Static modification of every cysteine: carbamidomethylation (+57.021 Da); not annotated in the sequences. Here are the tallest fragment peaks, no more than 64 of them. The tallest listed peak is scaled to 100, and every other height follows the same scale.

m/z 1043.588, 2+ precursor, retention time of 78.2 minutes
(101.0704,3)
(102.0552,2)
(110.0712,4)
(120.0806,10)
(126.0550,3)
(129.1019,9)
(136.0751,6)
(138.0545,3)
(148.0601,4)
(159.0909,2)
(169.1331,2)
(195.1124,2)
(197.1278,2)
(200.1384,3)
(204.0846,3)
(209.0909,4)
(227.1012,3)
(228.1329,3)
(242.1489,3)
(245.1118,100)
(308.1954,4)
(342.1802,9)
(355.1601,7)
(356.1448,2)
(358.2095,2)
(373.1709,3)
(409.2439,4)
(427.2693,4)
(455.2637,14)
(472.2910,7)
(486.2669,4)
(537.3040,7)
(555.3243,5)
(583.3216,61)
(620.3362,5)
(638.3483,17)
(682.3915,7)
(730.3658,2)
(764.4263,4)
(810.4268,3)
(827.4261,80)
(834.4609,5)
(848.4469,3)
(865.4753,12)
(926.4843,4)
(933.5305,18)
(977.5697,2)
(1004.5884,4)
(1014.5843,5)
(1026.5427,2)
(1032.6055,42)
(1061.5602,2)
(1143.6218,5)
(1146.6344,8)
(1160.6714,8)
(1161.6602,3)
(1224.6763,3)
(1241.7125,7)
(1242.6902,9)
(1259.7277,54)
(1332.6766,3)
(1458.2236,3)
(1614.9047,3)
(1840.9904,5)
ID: NIPPLTQTPVVVPPFLQPE (0.99)
Share of listed intensity explained: 73% | Cleavages seen: 9 of 18 | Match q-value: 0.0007 | Source protein: Beta-casein (CSN2, P02666) | Protein's organism: Bos taurus | Precursor neutral mass: 2085.161 Da | Residues whose order the peaks leave open: N1-I2, P3-Q7, P9-V11, P14-L16
Fragment matches: 148.06: y1 +E | 245.11: y2 +P | 373.17: y3 +Q | 730.37: y6 +PFL | 827.43: y7 +P | 926.48: y8 +V | 228.13: b2 +NI | 764.43: b7 | 865.48: b8 +T | 1160.67: b11 +PVV | 1259.73: b12 +V | 227.10: y2-H2O | 355.16: y3-H2O | 356.14: y3-NH3 | 1840.99: y17-H2O | 848.45: b8-NH3 | 1143.62: b11-NH3 | 1241.71: b12-H2O | 1242.69: b12-NH3 | 200.14: a2 | 169.13: internal PV-CO | 195.11: internal PP | 197.13: internal PV | 242.15: internal LQ | 308.20: internal IPP | 342.18: internal PPF | 358.21: internal PFL | 409.24: internal PPLT | 455.26: internal PPFL | 486.27: internal PFLQ | 537.30: internal PPLTQ | 583.32: internal PPFLQ | 638.35: internal PPLTQT | 101.07: imm. Q | 102.06: imm. E | 120.08: imm. F

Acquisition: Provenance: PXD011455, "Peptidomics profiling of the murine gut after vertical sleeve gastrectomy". Biological source: Mus musculus. Experimental condition: extract: 80% acetonitrile supernatant, HLB solid phase extraction, reduced and alkylated peptides. No protease was added before measurement. Spectra from Q Exactive.